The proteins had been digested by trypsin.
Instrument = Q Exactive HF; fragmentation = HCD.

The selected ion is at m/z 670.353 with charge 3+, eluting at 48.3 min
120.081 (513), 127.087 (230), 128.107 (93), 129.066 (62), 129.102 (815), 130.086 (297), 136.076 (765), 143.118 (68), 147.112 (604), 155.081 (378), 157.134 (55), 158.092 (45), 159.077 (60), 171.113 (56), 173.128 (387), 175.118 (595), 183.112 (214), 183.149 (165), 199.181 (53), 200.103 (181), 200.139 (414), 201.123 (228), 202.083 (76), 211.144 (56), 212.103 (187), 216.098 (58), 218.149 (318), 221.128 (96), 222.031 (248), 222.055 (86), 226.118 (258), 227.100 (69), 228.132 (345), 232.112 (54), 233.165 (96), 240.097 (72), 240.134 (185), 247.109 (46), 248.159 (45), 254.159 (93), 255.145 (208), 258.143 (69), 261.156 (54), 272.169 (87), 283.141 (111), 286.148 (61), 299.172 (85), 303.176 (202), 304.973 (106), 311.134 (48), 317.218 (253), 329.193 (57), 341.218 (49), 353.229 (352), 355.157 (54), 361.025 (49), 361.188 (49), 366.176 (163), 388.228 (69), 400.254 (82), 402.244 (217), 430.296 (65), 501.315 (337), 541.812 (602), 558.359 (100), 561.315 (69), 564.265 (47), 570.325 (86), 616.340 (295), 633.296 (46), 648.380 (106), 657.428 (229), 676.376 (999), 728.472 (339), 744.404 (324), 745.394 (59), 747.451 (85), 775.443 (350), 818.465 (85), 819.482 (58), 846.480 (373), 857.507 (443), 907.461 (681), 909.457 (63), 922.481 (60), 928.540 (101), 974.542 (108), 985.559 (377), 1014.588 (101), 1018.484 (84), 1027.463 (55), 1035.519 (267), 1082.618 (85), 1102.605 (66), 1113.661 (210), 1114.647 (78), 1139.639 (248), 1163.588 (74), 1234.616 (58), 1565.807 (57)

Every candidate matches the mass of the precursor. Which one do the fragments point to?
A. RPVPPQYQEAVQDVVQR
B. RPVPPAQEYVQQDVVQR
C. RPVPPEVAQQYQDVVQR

C: RPVPPEVAQQYQDVVQR.

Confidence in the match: 99%
Peaks accounted for: 136.076 [Imm-Y], 158.092 [y1-NH3], 175.118 [y1], 254.159 [b2], 286.148 [y2-NH3], 299.172 [internal VAQ], 303.176 [y2], 353.229 [b3], 388.228 [b7(2+)], 402.244 [y3], 501.315 [y4], 616.340 [y5], 648.380 [a6], 676.376 [b6], 744.404 [y6], 747.451 [a7], 775.443 [b7], 846.480 [b8], 907.461 [y7], 909.457 [b16-NH3(2+)], 974.542 [b9], 1018.484 [y8-NH3], 1035.519 [y8], 1102.605 [b10], 1163.588 [y9], 1234.616 [y10]